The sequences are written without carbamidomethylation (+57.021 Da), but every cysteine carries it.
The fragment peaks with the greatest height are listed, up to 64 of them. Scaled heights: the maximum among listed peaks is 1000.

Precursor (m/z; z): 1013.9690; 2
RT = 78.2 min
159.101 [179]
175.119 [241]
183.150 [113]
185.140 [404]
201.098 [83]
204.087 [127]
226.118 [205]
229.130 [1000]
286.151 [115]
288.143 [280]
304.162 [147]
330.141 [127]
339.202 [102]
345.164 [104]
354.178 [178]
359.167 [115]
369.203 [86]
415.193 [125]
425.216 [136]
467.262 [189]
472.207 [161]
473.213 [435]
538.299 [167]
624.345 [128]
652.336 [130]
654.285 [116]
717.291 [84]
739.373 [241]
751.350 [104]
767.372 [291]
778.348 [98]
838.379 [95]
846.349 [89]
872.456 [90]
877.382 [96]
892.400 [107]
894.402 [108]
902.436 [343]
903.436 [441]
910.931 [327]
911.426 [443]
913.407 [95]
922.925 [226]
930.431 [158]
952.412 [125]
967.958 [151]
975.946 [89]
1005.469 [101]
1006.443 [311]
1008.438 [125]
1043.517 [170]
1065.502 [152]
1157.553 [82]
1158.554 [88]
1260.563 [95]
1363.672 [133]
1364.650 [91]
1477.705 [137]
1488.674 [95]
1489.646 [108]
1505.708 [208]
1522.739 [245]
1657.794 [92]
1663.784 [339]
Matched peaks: -
Proposed peptide: no confident match
Precursor neutral mass: 2025.923 Da

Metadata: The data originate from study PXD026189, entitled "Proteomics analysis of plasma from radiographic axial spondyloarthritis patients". Sample source (organism): Homo sapiens. The sample: material: depleted plasma; treatment: adalimumab; clinical group: axial spondyloarthritis, non-responder. Proteins were proteolysed with trypsin. Acquired on Q Exactive HF.